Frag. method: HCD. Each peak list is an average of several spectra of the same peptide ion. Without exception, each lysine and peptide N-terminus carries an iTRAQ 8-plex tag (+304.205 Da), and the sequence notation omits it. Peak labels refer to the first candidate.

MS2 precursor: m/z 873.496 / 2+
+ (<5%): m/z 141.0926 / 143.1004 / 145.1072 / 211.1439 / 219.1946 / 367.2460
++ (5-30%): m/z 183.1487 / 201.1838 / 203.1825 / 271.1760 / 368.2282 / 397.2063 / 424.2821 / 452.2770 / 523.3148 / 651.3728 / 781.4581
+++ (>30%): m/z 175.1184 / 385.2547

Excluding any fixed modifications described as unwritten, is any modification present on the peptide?
No modifications to list.

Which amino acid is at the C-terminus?
R = arginine.

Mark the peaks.
175.1184 y1
183.1487 int(PL-CO)
211.1439 int(PL)
271.1760 y2-NH3
367.2460 y3-H2O
368.2282 y3-NH3
385.2547 y3
397.2063 int(PAID)
424.2821 a1
452.2770 b1
523.3148 b2
651.3728 b3
781.4581 y7

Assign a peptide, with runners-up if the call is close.
FAQVTNPAIDPLR
Conf.: confident, 99%